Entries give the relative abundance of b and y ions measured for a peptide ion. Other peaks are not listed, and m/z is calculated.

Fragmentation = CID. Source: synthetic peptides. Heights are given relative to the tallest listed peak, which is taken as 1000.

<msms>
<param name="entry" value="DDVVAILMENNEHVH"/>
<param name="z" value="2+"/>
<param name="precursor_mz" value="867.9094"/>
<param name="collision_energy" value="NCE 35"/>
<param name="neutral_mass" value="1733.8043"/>
<MZ>255.145 330.130 392.204 429.198 500.235 505.211 521.247 561.753 613.319 618.296 635.290 653.814 703.348 726.403 749.333 752.882 790.375 810.396 857.444 878.375 986.486 1009.416 1100.529 1122.500 1214.572 1235.584 1306.621 1343.615 1405.689 1480.674 1579.742</MZ>
<ab>9 91 73 100 272 10 38 27 332 53 93 111 161 228 282 69 4 38 41 221 77 889 18 1000 24 297 253 64 25 39 98</ab>
<label>"y2" "b3" "y3" "b4" "b5" "y8 2+" "y4" "y9 2+" "b6" "y10 2+" "y5" "y11 2+" "y12 2+" "b7" "y6" "y13 2+" "b14 2+" "y14 2+" "b8" "y7" "b9" "y8" "b10" "y9" "b11" "y10" "y11" "b12" "y12" "b13" "b14"</label>
</msms>

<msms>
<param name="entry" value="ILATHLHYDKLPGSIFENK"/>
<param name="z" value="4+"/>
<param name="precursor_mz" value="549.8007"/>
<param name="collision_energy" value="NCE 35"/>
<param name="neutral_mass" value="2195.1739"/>
<MZ>227.175 261.156 269.137 298.213 317.180 325.679 355.522 378.217 390.198 393.735 398.221 399.260 416.559 446.232 468.266 475.266 487.273 502.774 516.284 516.600 536.319 537.267 554.295 566.822 596.827 599.981 603.002 624.335 633.664 646.016 649.403 650.351 653.369 657.343 684.030 695.037 701.896 705.867 730.406 737.383 774.396 786.462 794.404 830.938 891.457 899.468 903.999 949.525 968.520 985.510 1004.541 1042.052 1064.552 1132.636 1192.647</MZ>
<ab>34 15 1 2 1 2 3 2 3 4 1 1 2 52 5 4 6 12 13 13 21 26 1 5 22 17 5 5 51 38 3 9 12 1000 11 277 3 19 4 6 16 2 5 11 39 2 4 1 1 1 4 1 1 1 1</ab>
<label>"b2" "y2" "y4 2+" "b3" "b8 3+" "y5 2+" "b9 3+" "y10 3+" "y3" "b7 2+" "b10 3+" "b4" "y11 3+" "y8 2+" "b12 3+" "b8 2+" "b13 3+" "y9 2+" "b14 3+" "y13 3+" "b5" "y4" "y14 3+" "y10 2+" "b10 2+" "y15 3+" "b16 3+" "y11 2+" "y16 3+" "b17 3+" "b6" "y5" "b11 2+" "y17 3+" "b18 3+" "y18 3+" "b12 2+" "y12 2+" "b13 2+" "y6" "y13 2+" "b7" "y7" "y14 2+" "y8" "y15 2+" "b16 2+" "b8" "b17 2+" "y17 2+" "y9" "y18 2+" "b9" "y10" "b10"</label>
</msms>

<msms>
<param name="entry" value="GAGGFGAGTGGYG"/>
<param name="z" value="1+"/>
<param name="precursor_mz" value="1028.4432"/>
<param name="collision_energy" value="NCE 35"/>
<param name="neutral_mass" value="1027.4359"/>
<MZ>296.124 353.146 390.177 447.199 454.193 511.215 518.236 575.257 582.252 639.273 676.305 733.326 786.342 790.348 843.363 900.385 953.411 971.422</MZ>
<ab>2 31 40 20 43 297 119 59 242 754 107 95 403 160 282 1000 866 33</ab>
<label>"y3" "y4" "b5" "b6" "y5" "y6" "b7" "b8" "y7" "y8" "b9" "b10" "y9" "b11" "y10" "y11" "b12" "y12"</label>
</msms>

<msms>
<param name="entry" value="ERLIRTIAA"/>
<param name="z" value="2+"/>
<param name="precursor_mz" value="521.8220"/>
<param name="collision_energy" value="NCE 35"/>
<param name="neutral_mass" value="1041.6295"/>
<MZ>161.092 266.166 274.176 286.151 322.708 334.714 375.224 379.250 385.238 399.235 441.780 457.301 477.298 531.325 644.409 668.420 757.493 769.468 913.594 953.589</MZ>
<ab>18 1 3 44 1 53 3 1 26 12 35 1000 147 26 46 10 141 1 1 2</ab>
<label>"y2" "y5 2+" "y3" "b2" "y6 2+" "b5 2+" "y4" "y7 2+" "b6 2+" "b3" "b7 2+" "y8 2+" "b8 2+" "y5" "y6" "b5" "y7" "b6" "y8" "b8"</label>
</msms>

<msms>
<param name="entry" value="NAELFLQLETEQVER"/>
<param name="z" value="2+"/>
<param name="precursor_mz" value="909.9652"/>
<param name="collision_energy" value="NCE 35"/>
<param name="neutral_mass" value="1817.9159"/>
<MZ>304.162 315.130 403.230 428.214 502.256 531.289 566.286 575.282 660.331 688.366 752.904 761.379 816.425 817.425 852.944 890.421 929.509 1003.505 1058.552 1131.564 1159.599 1244.648 1288.642 1391.717 1416.701 1504.801 1515.769 1633.843 1644.812</MZ>
<ab>169 110 239 115 18 646 1 261 551 387 63 851 393 240 16 1000 456 987 595 919 346 640 298 396 200 132 351 16 206</ab>
<label>"y2" "b3" "y3" "b4" "y8 2+" "y4" "y9 2+" "b5" "y5" "b6" "y12 2+" "y6" "b7" "y13 2+" "y14 2+" "y7" "b8" "y8" "b9" "y9" "b10" "y10" "b11" "y11" "b12" "y12" "b13" "y13" "b14"</label>
</msms>

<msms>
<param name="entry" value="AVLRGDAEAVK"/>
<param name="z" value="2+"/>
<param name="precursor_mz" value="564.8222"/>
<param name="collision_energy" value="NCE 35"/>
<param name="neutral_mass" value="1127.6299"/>
<MZ>171.113 246.181 249.163 284.197 317.218 342.195 345.177 406.717 423.227 440.298 442.235 446.261 479.769 491.769 497.319 517.298 529.304 612.346 632.325 683.383 689.346 812.426 845.448 883.463 958.532 982.532 1057.600</MZ>
<ab>11 104 1 7 230 6 1 77 8 61 103 21 41 6 8 453 21 606 9 76 97 632 11 1000 24 981 1</ab>
<label>"b2" "y2" "b5 2+" "b3" "y3" "b7 2+" "y7 2+" "b8 2+" "y8 2+" "b4" "b9 2+" "y4" "y9 2+" "b10 2+" "b5" "y5" "y10 2+" "b6" "y6" "b7" "y7" "b8" "y8" "b9" "y9" "b10" "y10"</label>
</msms>

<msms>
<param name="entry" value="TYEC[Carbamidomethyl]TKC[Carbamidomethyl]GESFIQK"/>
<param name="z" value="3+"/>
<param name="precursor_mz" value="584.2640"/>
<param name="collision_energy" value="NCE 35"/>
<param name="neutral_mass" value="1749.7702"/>
<MZ>194.631 265.118 268.166 275.171 311.682 376.203 388.255 392.171 394.161 472.186 484.729 500.697 535.324 548.776 554.192 565.218 599.300 608.734 622.356 655.239 679.316 682.268 738.810 743.837 751.398 783.334 802.840 808.420 825.369 943.365 968.451 1000.386 1096.546 1129.429 1197.593 1216.461 1363.529</MZ>
<ab>1 94 2 5 4 16 16 13 23 20 50 5 90 41 16 31 39 7 48 9 197 9 6 1000 14 17 14 36 56 3 26 2 1 1 1 1 1</ab>
<label>"y3 2+" "b2" "y4 2+" "y2" "y5 2+" "y6 2+" "y3" "b6 2+" "b3" "b7 2+" "y8 2+" "b8 2+" "y4" "y9 2+" "b4" "b9 2+" "y10 2+" "b10 2+" "y5" "b5" "y11 2+" "b11 2+" "b12 2+" "y12 2+" "y6" "b6" "b13 2+" "y7" "y13 2+" "b7" "y8" "b8" "y9" "b9" "y10" "b10" "b11"</label>
</msms>

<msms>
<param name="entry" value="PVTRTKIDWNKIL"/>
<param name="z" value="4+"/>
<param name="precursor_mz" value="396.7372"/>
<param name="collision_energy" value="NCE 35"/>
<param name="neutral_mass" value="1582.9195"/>
<MZ>132.102 187.144 197.128 227.642 244.166 245.186 266.173 278.166 298.176 304.515 337.205 342.214 343.875 366.542 373.281 398.756 404.556 429.591 447.254 451.261 454.277 456.269 463.273 484.949 487.324 496.296 515.308 549.309 555.325 565.832 606.330 670.378 673.403 683.420 694.406 788.430 796.504 901.514 911.531 1097.610</MZ>
<ab>152 7 54 12 6 57 7 4 4 583 53 45 5 158 81 16 7 35 373 25 12 141 310 1000 106 487 11 51 10 10 89 402 113 20 1 5 9 3 10 1</ab>
<label>"y1" "y3 2+" "b2" "b4 2+" "y4 2+" "y2" "b7 3+" "b5 2+" "b3" "b8 3+" "y5 2+" "b6 2+" "y8 3+" "b9 3+" "y3" "b7 2+" "b10 3+" "y10 3+" "b11 3+" "y7 2+" "b4" "b8 2+" "y11 3+" "b12 3+" "y4" "y12 3+" "y8 2+" "b9 2+" "b5" "y9 2+" "b10 2+" "b11 2+" "y5" "b6" "y11 2+" "y6" "b7" "y7" "b8" "b9"</label>
</msms>

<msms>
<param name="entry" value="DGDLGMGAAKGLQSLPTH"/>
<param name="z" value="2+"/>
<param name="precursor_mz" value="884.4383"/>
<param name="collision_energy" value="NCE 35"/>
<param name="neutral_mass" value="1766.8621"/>
<MZ>257.124 288.083 354.177 401.167 458.188 467.261 487.224 526.298 554.293 561.817 589.229 590.328 646.250 651.311 682.352 684.359 707.853 717.287 740.901 756.380 788.324 795.436 798.414 806.904 826.925 852.457 916.419 973.441 980.552 1051.589 1086.525 1122.627 1179.648 1214.583 1301.615 1310.688 1367.710 1414.699 1480.794 1511.752 1595.821 1612.800</MZ>
<ab>8 21 601 21 35 77 22 30 146 3 83 44 54 41 105 158 61 129 736 101 226 158 284 213 913 1000 104 70 271 208 198 124 282 133 76 60 91 698 12 18 31 154</ab>
<label>"y2" "b3" "y3" "b4" "b5" "y4" "b11 2+" "y10 2+" "y5" "y11 2+" "b6" "y12 2+" "b7" "b14 2+" "y6" "y14 2+" "b15 2+" "b8" "y15 2+" "b16 2+" "b9" "y7" "y16 2+" "b17 2+" "y17 2+" "y8" "b10" "b11" "y9" "y10" "b12" "y11" "y12" "b13" "b14" "y13" "y14" "b15" "y15" "b16" "y16" "b17"</label>
</msms>

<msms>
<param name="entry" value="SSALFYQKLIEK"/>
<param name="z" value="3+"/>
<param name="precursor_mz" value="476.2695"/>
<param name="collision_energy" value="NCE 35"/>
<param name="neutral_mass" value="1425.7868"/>
<MZ>147.113 175.071 195.123 246.108 251.665 276.155 315.713 359.193 379.742 389.239 461.274 463.243 502.324 506.261 519.785 534.808 576.327 591.350 626.869 630.419 640.848 670.385 758.477 797.383 921.540 925.478 1038.562 1068.609 1151.646</MZ>
<ab>21 49 1 13 1 3 3 8 4 9 38 4 9 7 4 83 3 142 1000 6 6 114 2 1 2 1 1 1 1</ab>
<label>"y1" "b2" "y3 2+" "b3" "y4 2+" "y2" "y5 2+" "b4" "y6 2+" "y3" "y7 2+" "b8 2+" "y4" "b5" "b9 2+" "y8 2+" "b10 2+" "y9 2+" "y10 2+" "y5" "b11 2+" "y11 2+" "y6" "b7" "y7" "b8" "b9" "y8" "b10"</label>
</msms>

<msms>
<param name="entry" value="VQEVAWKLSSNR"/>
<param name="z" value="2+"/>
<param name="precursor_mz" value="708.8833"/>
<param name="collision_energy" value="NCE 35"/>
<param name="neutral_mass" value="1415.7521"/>
<MZ>228.134 289.162 352.706 357.177 376.194 421.232 456.245 463.226 481.264 521.290 527.282 530.799 564.806 576.310 595.320 659.349 704.405 713.362 841.457 890.484 954.541 961.521 1041.573 1060.590 1128.605 1189.632 1242.648 1317.691</MZ>
<ab>144 27 16 375 94 20 108 592 67 16 114 233 14 828 302 274 161 61 49 958 264 1000 68 349 17 473 38 4</ab>
<label>"b2" "y2" "y6 2+" "b3" "y3" "b7 2+" "b4" "y4" "y8 2+" "b9 2+" "b5" "y9 2+" "b10 2+" "y5" "y10 2+" "y11 2+" "y6" "b6" "b7" "y7" "b8" "y8" "b9" "y9" "b10" "y10" "b11" "y11"</label>
</msms>